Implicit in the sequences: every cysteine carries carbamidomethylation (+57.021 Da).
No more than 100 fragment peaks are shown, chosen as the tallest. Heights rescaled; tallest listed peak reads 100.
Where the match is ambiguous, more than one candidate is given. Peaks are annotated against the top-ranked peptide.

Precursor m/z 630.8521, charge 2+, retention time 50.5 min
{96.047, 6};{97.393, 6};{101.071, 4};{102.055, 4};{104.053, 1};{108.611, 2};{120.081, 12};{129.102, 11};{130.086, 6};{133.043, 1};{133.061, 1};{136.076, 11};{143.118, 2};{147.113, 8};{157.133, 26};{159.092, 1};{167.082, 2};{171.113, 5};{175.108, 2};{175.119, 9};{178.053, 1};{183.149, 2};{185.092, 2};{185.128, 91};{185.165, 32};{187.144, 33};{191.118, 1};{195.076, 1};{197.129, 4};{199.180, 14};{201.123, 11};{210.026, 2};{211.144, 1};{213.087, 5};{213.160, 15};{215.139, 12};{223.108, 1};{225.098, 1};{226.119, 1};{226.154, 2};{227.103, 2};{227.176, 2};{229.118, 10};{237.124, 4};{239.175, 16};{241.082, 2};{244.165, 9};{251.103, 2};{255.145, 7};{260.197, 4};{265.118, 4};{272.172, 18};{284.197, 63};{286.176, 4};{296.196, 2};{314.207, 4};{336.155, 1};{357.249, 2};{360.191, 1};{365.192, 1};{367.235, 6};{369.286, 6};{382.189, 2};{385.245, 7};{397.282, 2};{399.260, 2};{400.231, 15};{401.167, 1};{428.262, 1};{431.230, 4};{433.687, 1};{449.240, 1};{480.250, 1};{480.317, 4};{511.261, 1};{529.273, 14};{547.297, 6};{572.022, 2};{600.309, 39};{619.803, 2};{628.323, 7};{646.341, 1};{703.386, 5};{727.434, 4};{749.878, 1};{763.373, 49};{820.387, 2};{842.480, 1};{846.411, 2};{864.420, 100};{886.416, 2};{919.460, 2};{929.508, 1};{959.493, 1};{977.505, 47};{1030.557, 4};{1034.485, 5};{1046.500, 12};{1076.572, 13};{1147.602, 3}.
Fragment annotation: 175.119 y1 +R, 272.172 y2 +P, 400.231 y3 +Q, 529.273 y4 +E, 600.309 y5 +A, 763.373 y6 +Y, 382.189 y6^2+, 864.420 y7 +T, 977.505 y8 +I, 1076.572 y9 +V, 1147.602 y10 +A, 185.128 b2 +LA, 284.197 b3 +V, 397.282 b4 +I, 255.145 y2-NH3, 511.261 y4-H2O, 846.411 y7-H2O, 959.493 y8-H2O, 480.250 y8-H2O^2+, 480.317 b5-H2O, 157.133 a2, 369.286 a4, 143.118 AV-CO internal, 171.113 AV internal, 185.165 VI-CO internal, 187.144 IT-CO internal, 197.129 IT-H2O internal, 213.160 VI internal, 215.139 IT internal, 226.119 QP internal, 237.124 TY-CO internal, 265.118 TY internal, 296.196 VIT-H2O internal, 314.207 VIT internal, 336.155 TYA internal, 385.245 AVIT internal, 449.240 ITYA internal, 101.071 imm(Q), 102.055 imm(E), 136.076 imm(Y)
Assignment: LAVITYAEQPR (99%)
Modifications: none; Error: +1.8 ppm; Matched intensity: 74%; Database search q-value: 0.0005

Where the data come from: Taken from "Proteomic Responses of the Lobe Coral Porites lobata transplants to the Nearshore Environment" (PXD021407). Organism: Porites lobata. Experimental condition: material: coral fragment; extract: host S9 post-mitochondrial protein fraction, tryptic digest. Peptides were produced with trypsin as the protease. Acquired on Q Exactive with HCD.